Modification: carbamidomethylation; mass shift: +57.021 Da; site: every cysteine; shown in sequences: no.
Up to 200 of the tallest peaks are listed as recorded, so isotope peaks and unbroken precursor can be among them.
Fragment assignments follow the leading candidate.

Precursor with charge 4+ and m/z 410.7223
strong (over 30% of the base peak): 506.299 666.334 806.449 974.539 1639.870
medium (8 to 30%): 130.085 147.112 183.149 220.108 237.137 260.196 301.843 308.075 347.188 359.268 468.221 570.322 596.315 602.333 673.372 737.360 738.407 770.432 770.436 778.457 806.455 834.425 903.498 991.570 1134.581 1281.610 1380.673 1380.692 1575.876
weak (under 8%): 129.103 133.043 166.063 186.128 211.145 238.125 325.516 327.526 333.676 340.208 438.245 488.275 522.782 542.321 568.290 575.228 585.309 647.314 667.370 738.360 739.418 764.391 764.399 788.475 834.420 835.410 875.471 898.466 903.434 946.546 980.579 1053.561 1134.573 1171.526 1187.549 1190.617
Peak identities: 147.112 = y1 +K; 260.196 = y2 +L; 359.268 = y3 +V; 506.299 = y4 +M(+15.99); 666.334 = y5 +C; 333.676 = y5(2+); 737.360 = y6 +A; 834.420 = y7 +P; 522.782 = y9(2+) +PI; 237.137 = b2 +VH; 468.221 = b5 +SSG; 596.315 = b6 +K; 347.188 = b7(2+) +P; 806.455 = b8 +I; 903.498 = b9 +P; 301.843 = b9(3+); 974.539 = b10 +A; 325.516 = b10(3+); 1134.573 = b11 +C; 1281.610 = b12 +M(+15.99); 1380.673 = b13 +V; 129.103 = y1-H2O; 130.085 = y1-NH3; 602.333 = y5-CH4SO; 673.372 = y6-CH4SO; 778.457 = a8; 946.546 = a10; 1639.870 = parent; 183.149 = internal PI-CO; 211.145 = internal PI; 308.075 = internal CM(+15.99); 575.228 = internal PACM(+15.99)V; 133.043 = imm(C(cam)); 738.360 = y6 isotope
Sequence: VHSSGKPIPACM(+15.99)VLK
Certainty: 99%
Modified residues: oxidation on M12
Elemental formula: C71H122N20O20S2
Error: +0.9 ppm
Intensity explained: 63%
Bonds covered: 11 of 14
Species: Sus scrofa

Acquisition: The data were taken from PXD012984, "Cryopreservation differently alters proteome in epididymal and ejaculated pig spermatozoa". The sample comes from Sus scrofa domesticus. Experimental condition: material: spermatozoa. Enzyme: trypsin. The data come from TripleTOF 5600.